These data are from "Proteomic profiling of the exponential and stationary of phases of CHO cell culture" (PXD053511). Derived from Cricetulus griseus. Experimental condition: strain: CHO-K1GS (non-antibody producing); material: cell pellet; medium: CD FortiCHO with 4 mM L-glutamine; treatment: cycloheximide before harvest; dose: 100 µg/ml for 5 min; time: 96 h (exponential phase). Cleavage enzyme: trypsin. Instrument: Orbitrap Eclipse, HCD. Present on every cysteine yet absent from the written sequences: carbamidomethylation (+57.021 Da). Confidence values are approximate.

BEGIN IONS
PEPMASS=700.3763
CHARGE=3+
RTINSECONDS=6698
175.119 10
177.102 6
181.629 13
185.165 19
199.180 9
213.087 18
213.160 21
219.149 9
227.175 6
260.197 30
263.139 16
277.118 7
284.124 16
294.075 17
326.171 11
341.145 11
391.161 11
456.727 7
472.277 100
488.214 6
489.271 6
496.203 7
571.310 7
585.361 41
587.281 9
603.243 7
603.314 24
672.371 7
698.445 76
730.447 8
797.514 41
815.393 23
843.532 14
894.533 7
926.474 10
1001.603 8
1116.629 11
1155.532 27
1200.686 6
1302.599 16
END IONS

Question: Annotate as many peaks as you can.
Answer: y2+ at 260.197, y4+ at 472.277, y5+ at 585.361, y6+ at 698.445, y7+ at 797.514, y9+ at 1001.603, y10+ at 1116.629, b2+ at 213.160, b4+ at 489.271, b5+ at 603.314, b7+ at 815.393, b11+ at 1155.532, b12+ at 1302.599, a2+ at 185.165, internal LI-CO at 199.180, internal PD at 213.087, internal LI at 227.175, internal FE at 277.118, internal DPA at 284.124, internal IPD at 326.171, internal ENP at 341.145, internal FEN at 391.161, internal FENP at 488.214, internal PDPAD at 496.203, internal PADGFV at 587.281

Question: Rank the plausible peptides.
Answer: IVFENPDPADGFVLIPDLK
Conf.: 0.99
Alternatives: none in contention

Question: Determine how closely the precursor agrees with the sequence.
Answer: The m/z calculates to 700.3735, so the error is +4.0 ppm.

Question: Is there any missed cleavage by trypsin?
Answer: No missed sites.

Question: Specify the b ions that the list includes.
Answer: b2, b4, b5, b7, b11 and b12.